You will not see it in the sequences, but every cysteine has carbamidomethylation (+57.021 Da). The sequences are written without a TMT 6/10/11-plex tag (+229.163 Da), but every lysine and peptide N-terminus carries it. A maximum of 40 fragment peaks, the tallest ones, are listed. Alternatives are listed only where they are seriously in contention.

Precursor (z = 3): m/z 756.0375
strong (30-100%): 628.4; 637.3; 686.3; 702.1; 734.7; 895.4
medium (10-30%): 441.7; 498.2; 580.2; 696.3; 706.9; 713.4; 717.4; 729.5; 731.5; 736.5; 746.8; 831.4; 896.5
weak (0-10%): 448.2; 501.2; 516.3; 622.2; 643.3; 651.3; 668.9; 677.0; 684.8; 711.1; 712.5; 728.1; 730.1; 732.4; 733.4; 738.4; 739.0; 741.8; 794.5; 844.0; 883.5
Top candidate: DRPQSS(+79.97)IYDPFAGM(+15.99)K
Confidence in the match: 60%
Not ruled out: DRPQS(+79.97)SIYDPFAGM(+15.99)K (prob. 35%)
Species: Homo sapiens
Measured neutral mass: 2265.091 Da
Peak labels for the first candidate:
651.3: y4
895.4: y6
883.5: y13^2
501.2: b2
686.3: b9^2
734.7: b10^2
844.0: b12^2
441.7: b6-H3PO4^2
498.2: b7-H3PO4^2
637.3: b9-H3PO4^2
896.5: y6 13C

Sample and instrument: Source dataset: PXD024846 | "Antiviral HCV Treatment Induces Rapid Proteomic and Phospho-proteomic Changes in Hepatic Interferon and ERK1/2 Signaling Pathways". Species sampled: Homo sapiens. Instrument: Orbitrap Fusion. Fragment masses are of low resolution, good to about 0.5 m/z.